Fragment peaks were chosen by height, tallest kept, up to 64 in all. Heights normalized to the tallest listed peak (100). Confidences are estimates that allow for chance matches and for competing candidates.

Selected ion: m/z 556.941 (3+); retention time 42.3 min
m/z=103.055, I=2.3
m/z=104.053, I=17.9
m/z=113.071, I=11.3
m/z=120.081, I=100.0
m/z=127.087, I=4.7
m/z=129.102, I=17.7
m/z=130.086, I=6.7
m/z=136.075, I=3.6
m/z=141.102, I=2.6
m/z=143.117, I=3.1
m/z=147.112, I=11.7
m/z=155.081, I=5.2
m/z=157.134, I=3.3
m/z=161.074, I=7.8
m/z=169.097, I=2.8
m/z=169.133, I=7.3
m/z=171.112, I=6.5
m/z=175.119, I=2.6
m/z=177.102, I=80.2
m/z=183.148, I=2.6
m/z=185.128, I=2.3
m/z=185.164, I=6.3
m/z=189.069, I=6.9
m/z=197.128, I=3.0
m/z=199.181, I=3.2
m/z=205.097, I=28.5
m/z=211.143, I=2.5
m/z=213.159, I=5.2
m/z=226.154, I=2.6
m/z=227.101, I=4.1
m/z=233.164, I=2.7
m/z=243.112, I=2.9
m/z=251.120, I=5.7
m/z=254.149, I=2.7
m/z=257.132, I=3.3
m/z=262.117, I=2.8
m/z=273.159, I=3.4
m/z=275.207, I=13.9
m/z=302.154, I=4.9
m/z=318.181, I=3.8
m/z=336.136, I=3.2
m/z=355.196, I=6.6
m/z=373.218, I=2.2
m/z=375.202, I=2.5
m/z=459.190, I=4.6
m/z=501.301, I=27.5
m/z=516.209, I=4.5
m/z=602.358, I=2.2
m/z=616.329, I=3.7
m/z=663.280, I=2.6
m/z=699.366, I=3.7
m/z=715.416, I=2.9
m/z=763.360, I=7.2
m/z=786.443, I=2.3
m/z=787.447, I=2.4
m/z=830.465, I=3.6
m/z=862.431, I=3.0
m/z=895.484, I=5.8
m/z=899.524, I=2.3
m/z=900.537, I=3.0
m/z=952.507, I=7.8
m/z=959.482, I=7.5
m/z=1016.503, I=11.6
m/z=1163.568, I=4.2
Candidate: GFLGMFGPVM(ox)DPEKK (prob. 99%)
Mods: oxidation on M10
Calculated monoisotopic mass: 1667.8051 Da
Cleavages seen: 12 of 14
Order not fixed by the main ion series: G1-F2, P12-E13
Peaks accounted for: imm M 104.053; imm F 120.081; int. GP-CO 127.087; y1-H2O+ 129.102; y1-NH3+ 130.086; int. LG-CO 143.117; y1+ 147.112; int. GP 155.081; int. GM-CO 161.074; int. PV-CO 169.133; int. LG 171.112; a2+ 177.102; int. GM 189.069; int. PV 197.128; b2+ 205.097; int. PE 227.101; int. GPV 254.149; y2+ 275.207; int. LGM 302.154; b3+ 318.181; int. GMF 336.136; int. PEK 355.196; b4+ 375.202; int. PVM(ox)D 459.190; y4+ 501.301; y5+ 616.329; y6-CH4SO+ 699.366; y6+ 763.360; y7+ 862.431; y8-CH4SO+ 895.484; y9-CH4SO+ 952.507; y8+ 959.482; y9+ 1016.503; y10+ 1163.568

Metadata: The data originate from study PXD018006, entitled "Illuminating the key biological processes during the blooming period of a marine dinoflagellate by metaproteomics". Species: Prorocentrum donghaiense. Experimental condition: material: cells (field phytoplankton); setting: coastal sea, dinoflagellate bloom area; extract: tryptic peptides, high-pH reversed-phase fraction. Proteins were subjected to digestion with trypsin. The spectra come from Q Exactive HF, and fragmentation was by HCD.